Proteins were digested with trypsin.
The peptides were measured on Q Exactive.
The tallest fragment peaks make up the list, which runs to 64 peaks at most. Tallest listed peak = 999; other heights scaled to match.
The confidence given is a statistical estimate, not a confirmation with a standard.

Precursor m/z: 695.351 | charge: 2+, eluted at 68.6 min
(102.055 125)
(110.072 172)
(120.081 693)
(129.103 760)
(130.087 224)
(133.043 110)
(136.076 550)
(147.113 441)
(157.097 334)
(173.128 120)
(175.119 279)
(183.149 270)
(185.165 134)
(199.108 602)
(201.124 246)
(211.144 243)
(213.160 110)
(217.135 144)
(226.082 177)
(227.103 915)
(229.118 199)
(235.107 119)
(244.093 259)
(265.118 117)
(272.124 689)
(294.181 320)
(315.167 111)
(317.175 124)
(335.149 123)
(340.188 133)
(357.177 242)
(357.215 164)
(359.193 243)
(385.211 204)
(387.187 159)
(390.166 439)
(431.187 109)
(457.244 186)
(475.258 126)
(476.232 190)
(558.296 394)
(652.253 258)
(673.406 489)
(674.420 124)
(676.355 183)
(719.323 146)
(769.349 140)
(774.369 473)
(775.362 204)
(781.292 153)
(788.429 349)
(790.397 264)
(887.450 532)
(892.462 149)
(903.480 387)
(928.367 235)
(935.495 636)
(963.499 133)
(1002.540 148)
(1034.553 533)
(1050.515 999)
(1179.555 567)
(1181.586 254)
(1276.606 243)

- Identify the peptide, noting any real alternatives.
  IPEYLTDTYFK (confidence 0.99)

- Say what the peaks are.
  147.113: y1; 294.181: y2; 457.244: y3; 558.296: y4; 774.369: y6; 887.450: y7; 1050.515: y8; 1179.555: y9; 1276.606: y10; 211.144: b2; 340.188: b3; 129.103: y1-H2O; 130.087: y1-NH3; 183.149: a2; 390.166: int. PEY; 719.323: int. PEYLTD; 102.055: immonium E; 120.081: immonium F; 136.076: immonium Y
Likely interfering peptide: GVDLVLNSLAEEK (2+), giving 157.097: b2; 272.124: b3; 385.211: b4; 476.232: y4; 676.355: y6; 790.397: y7; 903.480: y8; 1002.540: y9